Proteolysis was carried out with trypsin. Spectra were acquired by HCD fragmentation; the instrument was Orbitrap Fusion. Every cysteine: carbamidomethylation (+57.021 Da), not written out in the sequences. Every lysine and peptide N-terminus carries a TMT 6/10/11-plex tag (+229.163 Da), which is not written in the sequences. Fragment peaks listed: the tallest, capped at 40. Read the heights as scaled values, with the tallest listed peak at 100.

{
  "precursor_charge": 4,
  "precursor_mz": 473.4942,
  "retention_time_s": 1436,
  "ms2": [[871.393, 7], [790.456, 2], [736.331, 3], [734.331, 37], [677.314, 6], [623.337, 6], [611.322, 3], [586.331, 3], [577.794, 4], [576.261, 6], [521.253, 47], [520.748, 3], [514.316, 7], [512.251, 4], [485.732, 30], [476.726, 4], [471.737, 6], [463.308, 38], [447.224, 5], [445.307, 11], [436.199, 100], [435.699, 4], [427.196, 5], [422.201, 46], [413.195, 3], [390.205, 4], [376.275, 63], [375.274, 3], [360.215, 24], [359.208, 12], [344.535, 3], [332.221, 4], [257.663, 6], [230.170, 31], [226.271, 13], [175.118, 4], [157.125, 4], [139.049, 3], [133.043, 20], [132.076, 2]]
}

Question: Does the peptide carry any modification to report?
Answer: No, none to report.

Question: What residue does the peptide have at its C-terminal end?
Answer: The residue is lysine (K).

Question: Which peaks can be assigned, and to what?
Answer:
m/z 436.199: b6²⁺
m/z 376.275: y1
m/z 521.253: b8²⁺
m/z 463.308: y2
m/z 734.331: b5
m/z 230.170: cleaved tag
m/z 485.732: b7²⁺
m/z 133.043: immonium C(cam)
m/z 871.393: b6
m/z 576.261: b3
m/z 623.337: y3
m/z 677.314: b4
m/z 427.196: b6-H2O²⁺
m/z 447.224: b2
m/z 476.726: b7-H2O²⁺
m/z 512.251: b8-H2O²⁺
m/z 390.205: b1
m/z 577.794: b9²⁺

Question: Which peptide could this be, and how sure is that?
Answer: {"CGETGHVAINCSK": 0.99}